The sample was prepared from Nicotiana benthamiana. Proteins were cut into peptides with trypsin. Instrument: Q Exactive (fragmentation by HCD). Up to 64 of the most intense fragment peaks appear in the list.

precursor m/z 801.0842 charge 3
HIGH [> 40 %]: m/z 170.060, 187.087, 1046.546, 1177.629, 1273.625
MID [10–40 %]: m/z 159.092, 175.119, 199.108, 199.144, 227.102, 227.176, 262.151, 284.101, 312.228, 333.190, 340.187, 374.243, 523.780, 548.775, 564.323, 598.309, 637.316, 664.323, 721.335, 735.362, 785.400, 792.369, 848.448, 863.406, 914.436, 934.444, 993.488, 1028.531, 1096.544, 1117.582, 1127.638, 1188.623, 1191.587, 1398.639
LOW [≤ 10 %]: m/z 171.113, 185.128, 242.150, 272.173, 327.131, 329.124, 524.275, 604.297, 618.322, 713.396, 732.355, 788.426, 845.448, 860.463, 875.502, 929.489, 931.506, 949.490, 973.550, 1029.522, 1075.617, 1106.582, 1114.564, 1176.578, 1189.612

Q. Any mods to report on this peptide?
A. The answer is no.

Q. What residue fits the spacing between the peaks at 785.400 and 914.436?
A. The residue mass of glutamate (E) is 129.043, which matches the gap of 129.036.

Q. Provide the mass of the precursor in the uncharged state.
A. The m/z less the proton mass (1.00728), all multiplied by 3, is 2400.231 Da.

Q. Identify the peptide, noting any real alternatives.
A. WTVQQAAELSVAAPTIASSLDSR
Assignment confidence: 0.99

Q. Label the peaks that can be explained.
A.
1046.55 → y10
735.36 → y7
1096.54 → b10-H2O
914.44 → b8
262.15 → y2
1117.58 → y11
1188.62 → y12
664.32 → y6
523.78 → y10++
785.40 → b7
848.45 → y8
159.09 → W immonium
175.12 → y1
1028.53 → y10-H2O
949.49 → y9
242.15 → internal VAA
1029.52 → y10-NH3

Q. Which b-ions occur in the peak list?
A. b7 and b8.

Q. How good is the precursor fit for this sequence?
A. The calculated m/z comes out at 801.0834, for an error of +0.9 ppm.

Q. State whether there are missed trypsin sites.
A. No.